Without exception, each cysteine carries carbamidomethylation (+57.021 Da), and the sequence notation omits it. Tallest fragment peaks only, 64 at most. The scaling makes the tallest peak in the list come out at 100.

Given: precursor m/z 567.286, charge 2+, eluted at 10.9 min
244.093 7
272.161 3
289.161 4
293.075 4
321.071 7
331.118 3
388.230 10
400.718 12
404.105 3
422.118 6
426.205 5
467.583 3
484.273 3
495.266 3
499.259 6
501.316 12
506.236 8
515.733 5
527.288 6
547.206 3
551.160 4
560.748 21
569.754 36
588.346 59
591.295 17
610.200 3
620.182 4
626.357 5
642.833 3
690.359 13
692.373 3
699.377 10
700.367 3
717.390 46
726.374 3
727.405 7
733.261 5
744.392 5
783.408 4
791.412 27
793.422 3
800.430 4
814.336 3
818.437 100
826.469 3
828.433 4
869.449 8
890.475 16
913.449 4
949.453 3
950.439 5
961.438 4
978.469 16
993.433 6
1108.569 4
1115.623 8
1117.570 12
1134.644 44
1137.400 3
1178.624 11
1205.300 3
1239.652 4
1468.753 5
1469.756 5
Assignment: DQVTVAM(+15.99)TPR
Posterior probability: 55%
Peak assignments:
m/z 244.093: b2
m/z 426.205: b4-H2O
m/z 591.295: y5
m/z 690.359: y6
m/z 727.405: y7-CH4SO
m/z 791.412: y7
m/z 890.475: y8

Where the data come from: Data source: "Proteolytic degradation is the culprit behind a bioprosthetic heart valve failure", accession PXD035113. The biological material was derived from Homo sapiens. The digest was prepared with trypsin. Run on maXis.